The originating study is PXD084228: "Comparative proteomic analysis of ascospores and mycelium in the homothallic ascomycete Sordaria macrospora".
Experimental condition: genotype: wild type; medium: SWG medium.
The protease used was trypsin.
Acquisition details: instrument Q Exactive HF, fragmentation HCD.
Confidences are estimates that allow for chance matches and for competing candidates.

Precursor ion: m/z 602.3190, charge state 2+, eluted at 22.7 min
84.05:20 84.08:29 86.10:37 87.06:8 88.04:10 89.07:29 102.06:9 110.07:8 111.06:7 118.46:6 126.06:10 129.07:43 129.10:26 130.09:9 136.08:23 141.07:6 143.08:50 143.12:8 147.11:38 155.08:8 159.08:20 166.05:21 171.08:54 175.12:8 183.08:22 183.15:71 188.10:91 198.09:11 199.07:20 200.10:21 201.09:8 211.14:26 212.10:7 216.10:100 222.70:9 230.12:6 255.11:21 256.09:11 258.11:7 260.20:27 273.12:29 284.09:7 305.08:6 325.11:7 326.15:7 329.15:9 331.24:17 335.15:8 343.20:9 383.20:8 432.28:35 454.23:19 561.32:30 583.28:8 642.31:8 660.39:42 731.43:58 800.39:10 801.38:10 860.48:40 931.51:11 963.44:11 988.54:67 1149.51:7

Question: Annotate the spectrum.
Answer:
- 84.05: immonium E-H2O
- 84.08: immonium K-NH3
- 86.10: immonium L/I
- 102.06: immonium E
- 129.10: y1-H2O
- 130.09: y1-NH3
- 147.11: y1
- 188.10: a2
- 198.09: b2-H2O
- 199.07: b2-NH3
- 216.10: b2
- 260.20: y2
- 326.15: b3-H2O
- 731.43: y6
- 860.48: y7
- 988.54: y8

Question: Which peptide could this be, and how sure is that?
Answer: SQQEQLTELK
Match probability: 99%
Runners-up: nothing close

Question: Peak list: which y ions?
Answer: y1, y2, y6, y7 and y8.

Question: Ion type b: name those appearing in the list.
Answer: b2.

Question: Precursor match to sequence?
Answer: Compared with the calculated m/z (602.3144), the error amounts to +7.6 ppm.